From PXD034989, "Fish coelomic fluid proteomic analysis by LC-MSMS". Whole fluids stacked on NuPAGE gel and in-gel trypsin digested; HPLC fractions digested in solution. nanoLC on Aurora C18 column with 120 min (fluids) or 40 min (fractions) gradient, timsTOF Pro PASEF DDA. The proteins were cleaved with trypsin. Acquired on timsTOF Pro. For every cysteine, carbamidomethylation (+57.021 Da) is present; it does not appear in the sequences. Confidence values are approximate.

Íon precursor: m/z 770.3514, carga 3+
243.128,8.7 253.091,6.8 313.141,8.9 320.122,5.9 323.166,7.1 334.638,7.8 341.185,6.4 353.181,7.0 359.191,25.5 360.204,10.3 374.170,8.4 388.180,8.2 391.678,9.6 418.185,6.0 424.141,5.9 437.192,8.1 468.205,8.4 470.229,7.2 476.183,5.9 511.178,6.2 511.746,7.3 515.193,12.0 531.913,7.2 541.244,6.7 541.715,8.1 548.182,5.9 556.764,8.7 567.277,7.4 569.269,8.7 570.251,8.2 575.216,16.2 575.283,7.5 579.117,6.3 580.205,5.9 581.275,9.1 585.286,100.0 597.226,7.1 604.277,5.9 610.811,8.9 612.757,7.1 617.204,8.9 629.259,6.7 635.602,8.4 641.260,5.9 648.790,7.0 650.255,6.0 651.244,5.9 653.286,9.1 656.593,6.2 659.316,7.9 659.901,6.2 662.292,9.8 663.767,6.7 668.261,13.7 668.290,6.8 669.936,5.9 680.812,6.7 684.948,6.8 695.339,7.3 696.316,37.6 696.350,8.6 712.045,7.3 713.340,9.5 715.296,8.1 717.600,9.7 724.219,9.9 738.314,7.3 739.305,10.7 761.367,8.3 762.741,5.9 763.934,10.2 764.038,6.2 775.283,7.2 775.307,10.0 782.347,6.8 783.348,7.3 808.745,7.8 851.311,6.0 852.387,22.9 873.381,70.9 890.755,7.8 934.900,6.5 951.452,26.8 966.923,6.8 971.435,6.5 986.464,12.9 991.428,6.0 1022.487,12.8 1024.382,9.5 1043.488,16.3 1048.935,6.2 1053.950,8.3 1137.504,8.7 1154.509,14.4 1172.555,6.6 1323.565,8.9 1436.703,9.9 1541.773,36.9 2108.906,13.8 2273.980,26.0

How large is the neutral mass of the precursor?
The expression (m/z − 1.00728) × 3 evaluates to 2308.032 Da.

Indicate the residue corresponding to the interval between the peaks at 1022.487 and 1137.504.
With a residue mass of 115.027, aspartate (D) matches the gap of 115.017.

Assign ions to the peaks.
y3 (359.191), y5 (585.286), y6 (713.340), y7 (873.381), y7^2 (437.192), y8 (986.464), y9 (1043.488), b8 (852.387), b9 (951.452), b10 (1022.487), b10^2 (511.746), b11 (1137.504), b11^2 (569.269), b13 (1323.565), b13^2 (662.292), y3-H2O (341.185), y4-H2O (470.229), y5-H2O (567.277), y6-H2O (695.339), y6-NH3 (696.316), y10-H2O (1154.509), y19-H2O^2 (1053.950), b8-NH3^2 (418.185), b13-H2O^2 (653.286), b18-H2O^2 (966.923), HD internal (253.091), CQPE internal (515.193)

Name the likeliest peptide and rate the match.
1. AIQESHDAVADEGLCQPEPDK: 99%

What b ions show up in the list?
b8, b9, b10, b11 and b13.

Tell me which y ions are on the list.
y3, y5, y6, y7, y8 and y9.